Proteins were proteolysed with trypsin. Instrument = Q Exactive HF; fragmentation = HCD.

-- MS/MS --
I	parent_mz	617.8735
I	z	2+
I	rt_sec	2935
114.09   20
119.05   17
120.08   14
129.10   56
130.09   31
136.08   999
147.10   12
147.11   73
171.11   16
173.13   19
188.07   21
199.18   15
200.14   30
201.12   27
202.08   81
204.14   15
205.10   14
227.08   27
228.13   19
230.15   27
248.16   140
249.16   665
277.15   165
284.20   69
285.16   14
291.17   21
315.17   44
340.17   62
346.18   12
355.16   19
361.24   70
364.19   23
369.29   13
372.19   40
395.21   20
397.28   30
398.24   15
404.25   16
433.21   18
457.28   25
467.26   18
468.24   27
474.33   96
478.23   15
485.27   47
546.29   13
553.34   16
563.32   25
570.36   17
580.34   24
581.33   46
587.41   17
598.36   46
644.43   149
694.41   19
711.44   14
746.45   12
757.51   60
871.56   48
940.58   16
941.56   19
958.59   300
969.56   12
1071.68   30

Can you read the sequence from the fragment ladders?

Charge 2+ and m/z 617.8735 put the neutral mass of the precursor at 1233.732 Da.

y ions read from the C-terminal end; the starting point is water plus a proton (19.018):
y1 147.11: +128.09 = K
y2 248.16: +101.05 = T
y3 361.24: +113.08 = L/I
y4 474.33: +113.09 = L/I
y5 587.41: +113.08 = L/I
y6 644.43: +57.02 = G
y7 757.51: +113.08 = L/I
y8 871.56: +114.05 = N
y9 958.59: +87.03 = S
y10 1071.68: +113.09 = L/I
Delta (MH+ - last y): 163.06 = Y

For the b series, read from the N-terminus and start from a proton (1.007):
b2 277.15: +276.14 = a mass that would fit L/I + Y
b3 364.19: +87.04 = S
b4 478.23: +114.04 = N

YLSNLGILITK is the matched peptide, and its calculated mass is 1233.733 Da. The mass differences alone cannot distinguish L from I.

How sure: 99%
Peak identities:
| m/z | ion |
|---|---|
| 129.10 | y1-H2O+ |
| 130.09 | y1-NH3+ |
| 136.08 | imm Y |
| 147.11 | y1+ |
| 171.11 | int. LG |
| 173.13 | int. LS-CO |
| 200.14 | int. NL-CO |
| 201.12 | int. LS |
| 202.08 | int. SN |
| 228.13 | int. NL |
| 230.15 | y2-H2O+ |
| 248.16 | y2+ |
| 249.16 | a2+ |
| 277.15 | b2+ |
| 284.20 | int. LGI |
| 285.16 | int. NLG |
| 315.17 | int. LSN |
| 346.18 | b3-H2O+ |
| 361.24 | y3+ |
| 364.19 | b3+ |
| 372.19 | int. SNLG |
| 397.28 | int. LGIL |
| 398.24 | int. NLGI |
| 474.33 | y4+ |
| 478.23 | b4+ |
| 587.41 | y5+ |
| 644.43 | y6+ |
| 757.51 | y7+ |
| 871.56 | y8+ |
| 940.58 | y9-H2O+ |
| 941.56 | y9-NH3+ |
| 958.59 | y9+ |
| 1071.68 | y10+ |